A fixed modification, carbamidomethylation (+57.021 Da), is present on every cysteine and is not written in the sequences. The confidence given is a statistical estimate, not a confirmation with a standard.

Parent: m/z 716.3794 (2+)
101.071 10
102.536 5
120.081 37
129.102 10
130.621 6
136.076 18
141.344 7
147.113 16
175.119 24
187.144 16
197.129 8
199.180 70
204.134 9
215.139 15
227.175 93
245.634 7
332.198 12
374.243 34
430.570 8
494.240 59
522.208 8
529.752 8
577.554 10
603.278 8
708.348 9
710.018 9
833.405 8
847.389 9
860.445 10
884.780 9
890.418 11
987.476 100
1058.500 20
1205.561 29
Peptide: ILFAPGSEEAIER (confidence 99%)
Modifications: none; Molecular formula: C64H102N16O21; Calculated mass: 1430.7405 Da; Mass error: +2.6 ppm; Matched intensity: 71%; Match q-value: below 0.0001; Source protein: Kinesin-like protein KIF1A (Kif1a, P33173); Protein positions: 424-436; Species: Mus musculus
Assignments:
120.08  immonium F
175.12  y1
199.18  a2
227.18  b2
332.20  internal LFA
374.24  b3
494.24  y9(2+)
529.75  y10(2+)
833.41  y7
890.42  y8
987.48  y9
1058.50  y10
1205.56  y11

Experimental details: Sample origin: Mus musculus. Recorded for this sample: material: retina; genotype: wild type; health: healthy; time: postnatal day 38; setting: dark rearing to postnatal day 28, then cyclic light rearing for 9 days; sex: male. Peptides were produced with trypsin as the protease. Run on Q Exactive, fragmented with HCD.